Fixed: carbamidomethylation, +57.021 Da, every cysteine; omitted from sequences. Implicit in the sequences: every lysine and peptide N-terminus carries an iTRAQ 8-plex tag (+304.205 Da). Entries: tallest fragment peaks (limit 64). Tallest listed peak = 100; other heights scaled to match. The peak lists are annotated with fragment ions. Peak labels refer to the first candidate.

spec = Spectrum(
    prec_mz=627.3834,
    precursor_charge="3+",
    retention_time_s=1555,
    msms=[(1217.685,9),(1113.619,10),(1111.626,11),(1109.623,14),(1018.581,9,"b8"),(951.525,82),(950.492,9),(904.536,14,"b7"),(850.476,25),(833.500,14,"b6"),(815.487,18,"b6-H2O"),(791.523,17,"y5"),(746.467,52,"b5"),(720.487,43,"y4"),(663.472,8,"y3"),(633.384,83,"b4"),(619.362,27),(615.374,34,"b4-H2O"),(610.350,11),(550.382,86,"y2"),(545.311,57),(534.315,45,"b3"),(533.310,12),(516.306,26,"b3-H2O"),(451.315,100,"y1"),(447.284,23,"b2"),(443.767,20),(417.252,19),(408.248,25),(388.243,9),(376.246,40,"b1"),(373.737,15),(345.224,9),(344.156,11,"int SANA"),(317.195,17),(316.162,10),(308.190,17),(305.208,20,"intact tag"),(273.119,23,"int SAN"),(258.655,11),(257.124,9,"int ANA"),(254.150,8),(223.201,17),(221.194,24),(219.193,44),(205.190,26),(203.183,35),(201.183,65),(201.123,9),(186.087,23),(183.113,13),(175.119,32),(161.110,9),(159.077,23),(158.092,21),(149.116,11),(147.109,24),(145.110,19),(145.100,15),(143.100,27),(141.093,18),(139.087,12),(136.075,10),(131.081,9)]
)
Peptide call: AASVISANAAGIVK (confidence 0.99)
Molecular formula: C69[13C]14H146N22[15N]2O24
Error: -3.6 ppm
Explained intensity: 43%
Backbone bonds with an ion: 13 of 13
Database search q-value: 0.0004
Source protein: Allophycocyanin beta subunit (apcB, B0JRU8)
Location: 40-53
Protein's organism: Microcystis aeruginosa
Neutral mass: 1879.128 Da
Residues the ladder does not order: none

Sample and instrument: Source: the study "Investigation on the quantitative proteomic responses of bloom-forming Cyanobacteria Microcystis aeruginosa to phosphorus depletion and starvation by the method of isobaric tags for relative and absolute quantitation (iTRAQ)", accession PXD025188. Origin (species): Microcystis aeruginosa. Sample details: strain: FACHB-905; material: cells; medium: BG-11 with varied phosphorus; time: 7 days; mixed conditions: phosphorus 5.4 mg/L (2 replicates), 0.054 mg/L (3 replicates), 0 mg/L (3 replicates); fraction: SCX fraction 5. Digestion was done with trypsin. Instrument = Q Exactive HF; fragmentation = HCD.